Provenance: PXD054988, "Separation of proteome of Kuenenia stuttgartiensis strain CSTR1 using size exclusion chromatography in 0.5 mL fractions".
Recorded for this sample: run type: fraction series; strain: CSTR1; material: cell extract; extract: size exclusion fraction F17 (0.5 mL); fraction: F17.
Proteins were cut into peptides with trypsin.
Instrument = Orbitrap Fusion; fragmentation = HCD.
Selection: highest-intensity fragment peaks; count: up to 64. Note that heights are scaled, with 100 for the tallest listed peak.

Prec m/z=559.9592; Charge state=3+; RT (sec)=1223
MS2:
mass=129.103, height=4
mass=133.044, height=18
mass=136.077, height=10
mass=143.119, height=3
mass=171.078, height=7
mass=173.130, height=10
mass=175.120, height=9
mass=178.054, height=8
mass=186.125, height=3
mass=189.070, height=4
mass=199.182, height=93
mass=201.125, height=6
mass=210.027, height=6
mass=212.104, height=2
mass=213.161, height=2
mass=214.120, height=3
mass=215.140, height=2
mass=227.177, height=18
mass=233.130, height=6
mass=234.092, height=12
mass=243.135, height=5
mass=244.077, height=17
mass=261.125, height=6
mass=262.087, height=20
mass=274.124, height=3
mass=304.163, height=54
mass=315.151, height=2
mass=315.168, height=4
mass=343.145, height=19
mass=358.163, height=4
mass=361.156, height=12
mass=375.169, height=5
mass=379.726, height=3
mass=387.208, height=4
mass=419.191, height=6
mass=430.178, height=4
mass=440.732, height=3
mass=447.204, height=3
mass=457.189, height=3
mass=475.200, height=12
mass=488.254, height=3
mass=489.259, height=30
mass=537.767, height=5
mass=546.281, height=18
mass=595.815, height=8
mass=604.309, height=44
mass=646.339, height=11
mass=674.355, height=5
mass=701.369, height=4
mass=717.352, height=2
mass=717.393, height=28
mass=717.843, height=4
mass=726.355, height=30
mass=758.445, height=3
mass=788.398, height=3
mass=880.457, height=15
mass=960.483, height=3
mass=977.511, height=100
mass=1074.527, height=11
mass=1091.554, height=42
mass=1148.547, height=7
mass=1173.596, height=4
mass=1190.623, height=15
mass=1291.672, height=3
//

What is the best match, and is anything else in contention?
LIC(cam)TVNPYIGKDER, firm, 99%

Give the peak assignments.
133.044 immonium C(cam), 136.077 immonium Y, 173.130 int. TV-CO, 175.120 y1, 186.125 int. GK, 199.182 a2, 201.125 int. TV, 212.104 int. NP, 214.120 int. VN, 227.177 b2, 233.130 int. PY-CO, 234.092 int. C(cam)T-CO, 244.077 int. C(cam)T-H2O, 261.125 int. PY, 262.087 int. C(cam)T, 274.124 int. IC(cam), 304.163 y2, 315.168 int. TVN, 343.145 int. C(cam)TV-H2O, 361.156 int. C(cam)TV, 375.169 int. IC(cam)T, 387.208 b3, 419.191 y3, 440.732 y7(2+), 475.200 int. C(cam)TVN, 488.254 b4, 489.259 y8(2+), 537.767 y9-NH3(2+), 546.281 y9(2+), 595.815 y10(2+), 604.309 y5, 646.339 y11(2+), 674.355 int. PYIGKD, 701.369 b6, 717.352 y12-H2O(2+), 717.393 y6, 717.843 y12-NH3(2+), 726.355 y12(2+), 880.457 y7, 960.483 y8-NH3, 977.511 y8, 1074.527 y9-NH3, 1091.554 y9, 1173.596 y10-NH3, 1190.623 y10, 1291.672 y11

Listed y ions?
y1, y2, y3, y5, y6, y7, y8, y9, y10, y11 and y12.

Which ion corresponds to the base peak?
For m/z 977.511, the assignment is y8: the last 8 residues (PYIGKDER), charge 1+.

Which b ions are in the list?
b2, b3, b4 and b6.

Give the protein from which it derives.
Similar to NADH oxidase (kustd1906, Q1PZY3, Kuenenia stuttgartiensis), residues 375 to 388; the same sequence is also encoded elsewhere (other genes: 2).